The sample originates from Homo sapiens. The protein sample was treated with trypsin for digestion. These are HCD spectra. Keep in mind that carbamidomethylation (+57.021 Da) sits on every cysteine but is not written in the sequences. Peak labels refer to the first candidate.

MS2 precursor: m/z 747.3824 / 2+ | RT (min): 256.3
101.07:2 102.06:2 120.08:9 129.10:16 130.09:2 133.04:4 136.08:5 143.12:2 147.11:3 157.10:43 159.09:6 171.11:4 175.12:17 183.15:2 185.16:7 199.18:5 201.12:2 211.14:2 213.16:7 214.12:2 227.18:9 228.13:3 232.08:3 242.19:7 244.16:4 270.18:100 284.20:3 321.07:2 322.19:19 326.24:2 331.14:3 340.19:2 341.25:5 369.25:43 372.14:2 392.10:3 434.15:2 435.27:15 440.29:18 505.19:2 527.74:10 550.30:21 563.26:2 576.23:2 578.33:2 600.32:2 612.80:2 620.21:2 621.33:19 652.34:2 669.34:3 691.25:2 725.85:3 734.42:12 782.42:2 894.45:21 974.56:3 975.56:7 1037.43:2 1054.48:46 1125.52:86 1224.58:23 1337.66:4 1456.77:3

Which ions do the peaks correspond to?
y1 +R (175.12), y2 +F (322.19), y3 +I (435.27), y4 +D (550.30), y5 +A (621.33), y6 +L (734.42), y7 +C (894.45), y8 +C (1054.48), y8^2+ (527.74), y9 +A (1125.52), y9^2+ (563.26), y10 +V (1224.58), y10^2+ (612.80), y11 +L (1337.66), y11^2+ (669.34), b1 +[Carbamyl]-L (157.10), b2 +L (270.18), b3 +V (369.25), b4 +A (440.29), b5 +C (600.32), a1 (129.10), a2 (242.19), a3 (341.25), int VA-28 (143.12), int VA (171.11), int LV-28 (185.16), int LV (213.16), int AC (232.08), int LVA (284.20), int CC (321.07), int VAC (331.14), int ACC (392.10), int CCL (434.15), int ACCL (505.19), imm F (120.08), imm C(cam) (133.04)

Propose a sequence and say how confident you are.
* [Carbamyl]-LLVACCLADIFR (confident, 99%)

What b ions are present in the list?
b1, b2, b3, b4 and b5.

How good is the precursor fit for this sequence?
Expected m/z 747.3838; deviation -1.9 ppm.

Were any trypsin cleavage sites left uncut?
Missed cleavages: none.